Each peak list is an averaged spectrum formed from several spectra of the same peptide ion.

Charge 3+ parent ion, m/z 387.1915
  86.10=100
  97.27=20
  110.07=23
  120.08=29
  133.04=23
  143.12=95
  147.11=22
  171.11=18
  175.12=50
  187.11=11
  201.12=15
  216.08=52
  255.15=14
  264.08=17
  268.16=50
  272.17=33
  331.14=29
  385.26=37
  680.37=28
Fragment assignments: 175.12 [y1] | 272.17 [y2] | 385.26 [y3] | 171.11 [b2] | 331.14 [b3] | 255.15 [y2-NH3] | 680.37 [y6-H2O] | 143.12 [a2] | 86.10 [immonium L/I] | 133.04 [immonium C(cam)]
Matches:
1) GLC[Carbamidomethyl]MPTDLPR (0.99)
Calculated monoisotopic mass: 1158.5526 Da | Explained intensity: 64% | Source protein: Glutamate synthase [NADPH] large chain (gltB, P09831) | Location: 188-197 | Stretches of unproven order: G1-L2, M4-D7

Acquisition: Species: Escherichia coli. The peptide ions were fragmented by HCD.